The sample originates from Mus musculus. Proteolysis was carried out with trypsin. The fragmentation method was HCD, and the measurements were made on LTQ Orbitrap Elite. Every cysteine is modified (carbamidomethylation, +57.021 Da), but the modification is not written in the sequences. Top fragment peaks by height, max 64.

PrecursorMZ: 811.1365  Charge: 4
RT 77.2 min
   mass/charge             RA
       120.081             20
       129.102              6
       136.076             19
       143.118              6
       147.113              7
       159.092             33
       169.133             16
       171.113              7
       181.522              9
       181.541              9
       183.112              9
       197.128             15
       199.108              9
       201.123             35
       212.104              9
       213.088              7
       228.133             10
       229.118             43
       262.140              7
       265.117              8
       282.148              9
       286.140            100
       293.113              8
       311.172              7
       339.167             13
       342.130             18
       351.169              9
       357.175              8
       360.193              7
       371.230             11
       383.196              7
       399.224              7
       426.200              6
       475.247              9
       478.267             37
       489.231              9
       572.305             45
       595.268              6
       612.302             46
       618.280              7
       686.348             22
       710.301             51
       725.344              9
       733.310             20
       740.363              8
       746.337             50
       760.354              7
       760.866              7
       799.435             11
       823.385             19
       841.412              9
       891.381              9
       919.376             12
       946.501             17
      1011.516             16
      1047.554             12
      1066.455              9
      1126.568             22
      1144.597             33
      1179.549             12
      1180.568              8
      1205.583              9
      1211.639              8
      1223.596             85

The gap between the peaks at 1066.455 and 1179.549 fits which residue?
Observed difference: 113.094. Matching residue: leucine or isoleucine (L/I). Residue mass: 113.084.

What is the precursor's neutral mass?
By the relation M = (m/z − 1.00728) × 4, M is 3240.517 Da.

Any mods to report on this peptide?
None to report.

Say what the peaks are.
y1 +K at 147.113, y2 +D at 262.140, y4 +NV at 475.247, y5 +P at 572.305, y6 +N at 686.348, y7 +L at 799.435, y8 +F at 946.501, y9 +T at 1047.554, y10 +P at 1144.597, b2 +EV at 229.118, b3 +Q at 357.175, b7 at 725.344, b10 +PED at 1066.455, b11 +I at 1179.549, y1-H2O at 129.102, b3-H2O at 339.167, a2 at 201.123, int(PNV) at 311.172, int(PED) at 342.130, int(PVY) at 360.193, int(PNVD) at 426.200, int(PVYE) at 489.231, int(PVYEE) at 618.280, F immonium at 120.081, Y immonium at 136.076, W immonium at 159.092

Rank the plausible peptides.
{"EVQPPSSPEDIPVYEEDWPTFLNPNVDK": "very strong"}